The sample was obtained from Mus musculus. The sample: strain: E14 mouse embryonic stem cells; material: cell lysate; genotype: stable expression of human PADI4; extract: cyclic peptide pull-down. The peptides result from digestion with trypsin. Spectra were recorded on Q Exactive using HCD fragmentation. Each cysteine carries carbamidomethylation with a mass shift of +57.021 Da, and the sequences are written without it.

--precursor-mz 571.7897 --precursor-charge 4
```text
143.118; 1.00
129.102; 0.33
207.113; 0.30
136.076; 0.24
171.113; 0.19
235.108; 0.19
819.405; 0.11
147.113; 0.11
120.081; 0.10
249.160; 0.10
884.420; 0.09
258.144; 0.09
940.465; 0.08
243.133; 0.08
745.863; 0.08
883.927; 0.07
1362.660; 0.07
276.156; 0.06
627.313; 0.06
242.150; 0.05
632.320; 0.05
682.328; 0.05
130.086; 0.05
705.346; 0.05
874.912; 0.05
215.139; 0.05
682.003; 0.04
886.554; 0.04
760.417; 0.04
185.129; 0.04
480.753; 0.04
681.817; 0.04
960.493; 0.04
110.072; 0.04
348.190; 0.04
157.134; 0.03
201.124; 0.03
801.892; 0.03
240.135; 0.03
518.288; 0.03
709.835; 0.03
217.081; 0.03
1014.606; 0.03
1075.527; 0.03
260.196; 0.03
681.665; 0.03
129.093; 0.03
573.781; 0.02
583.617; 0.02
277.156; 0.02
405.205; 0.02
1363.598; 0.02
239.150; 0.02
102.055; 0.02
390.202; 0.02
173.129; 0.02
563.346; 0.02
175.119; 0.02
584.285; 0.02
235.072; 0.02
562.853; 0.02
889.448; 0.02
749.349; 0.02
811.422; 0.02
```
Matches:
1. GIAYIEFKSEADAEKNLEEK | 0.99
Formula: C101H158N24O36
Theoretical neutral mass: 2283.1271 Da
Error: +1.2 ppm
Explained intensity: 86%
Cleavages seen: 16 of 19
Protein match: Nucleolin (Ncl, P09405)
Residues: 432-451
Order not shown by the fragments: G1-I2, Y4-I5, S9-E10
What each peak is:
102.055 → E immonium
120.081 → F immonium
129.102 → y1-H2O
130.086 → y1-NH3
136.076 → Y immonium
143.118 → a2
147.113 → y1
157.134 → IA-CO internal
171.113 → b2
185.129 → IA internal
207.113 → AY-CO internal
215.139 → IE-CO internal
217.081 → SE internal
235.108 → AY internal
242.150 → b3
243.133 → IE internal
249.160 → YI-CO internal
258.144 → y2-H2O
276.156 → y2
277.156 → YI internal
348.190 → IAY internal
390.202 → IEF internal
405.205 → y3
480.753 → y8 2+
518.288 → b5
573.781 → y10 2+
627.313 → b17 3+
632.320 → y5
681.665 → y17 3+
681.817 → y12 2+
682.003 → y17 3+ isotope
705.346 → y18 3+
745.863 → y13 2+
760.417 → y6
819.405 → y14 2+
874.912 → b16-H2O 2+
883.927 → b16 2+
889.448 → y7
940.465 → b17 2+
960.493 → y8
1075.527 → y9
1362.660 → y12